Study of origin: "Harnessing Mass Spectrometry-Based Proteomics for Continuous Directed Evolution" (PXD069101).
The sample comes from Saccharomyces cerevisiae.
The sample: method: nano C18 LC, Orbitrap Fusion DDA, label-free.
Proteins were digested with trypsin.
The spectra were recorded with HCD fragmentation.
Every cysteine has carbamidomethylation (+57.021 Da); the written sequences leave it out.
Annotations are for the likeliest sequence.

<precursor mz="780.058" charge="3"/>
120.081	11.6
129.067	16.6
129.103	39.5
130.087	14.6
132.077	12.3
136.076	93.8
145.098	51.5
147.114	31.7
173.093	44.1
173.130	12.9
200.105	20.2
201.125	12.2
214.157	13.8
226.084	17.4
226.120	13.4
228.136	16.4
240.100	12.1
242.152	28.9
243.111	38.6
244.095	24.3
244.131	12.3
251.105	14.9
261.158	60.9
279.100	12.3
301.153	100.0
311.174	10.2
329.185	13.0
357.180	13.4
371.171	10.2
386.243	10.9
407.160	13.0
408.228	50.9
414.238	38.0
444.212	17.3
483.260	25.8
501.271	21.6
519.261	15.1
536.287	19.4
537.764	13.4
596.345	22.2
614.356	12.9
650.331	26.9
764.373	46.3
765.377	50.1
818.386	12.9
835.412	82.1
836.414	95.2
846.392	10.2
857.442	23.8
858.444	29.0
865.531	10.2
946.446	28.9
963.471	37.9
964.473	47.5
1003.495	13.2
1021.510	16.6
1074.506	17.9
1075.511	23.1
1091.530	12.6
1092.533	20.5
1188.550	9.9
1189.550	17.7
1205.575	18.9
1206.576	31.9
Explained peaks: 147.114 is y1 +K | 261.158 is y2 +N | 408.228 is y3 +F | 536.287 is y4 +Q | 650.331 is y5 +N | 764.373 is y6 +N | 835.412 is y7 +A | 963.471 is y8 +Q | 1091.530 is y9 +Q | 1205.575 is y10 +N | 173.093 is b2 +TA | 301.153 is b3 +Q | 414.238 is b4 +L | 501.271 is b5 +S | 614.356 is b6 +L | 857.442 is b8 +QD | 129.103 is y1-H2O | 130.087 is y1-NH3 | 244.131 is y2-NH3 | 519.261 is y4-NH3 | 818.386 is y7-NH3 | 946.446 is y8-NH3 | 1074.506 is y9-NH3 | 1188.550 is y10-NH3 | 483.260 is b5-H2O | 596.345 is b6-H2O | 145.098 is a2 | 386.243 is a4 | 173.130 is int LS-CO | 200.105 is int AQ | 201.125 is int LS | 214.157 is int QL-CO | 228.136 is int LN | 242.152 is int QL | 243.111 is int NQ | 244.095 is int QD | 251.105 is int DY-CO | 279.100 is int DY | 311.174 is int QLS-H2O | 329.185 is int QLS | 357.180 is int LQD | 371.171 is int NQQ | 407.160 is int QDY | 444.212 is int SLQD | 120.081 is imm(F) | 136.076 is imm(Y) | 1075.511 is y9-NH3 isotope
Match: TAQLSLQDYLNQQANNQFNK (prob. 99%)
Molecular formula: C100H156N30O35; Share of listed intensity explained: 75%; Bonds covered: 16 of 19; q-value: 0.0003; Observed mass: 2337.152 Da; Order not fixed by the main ion series: T1-A2, Q7-D8, Y9-L10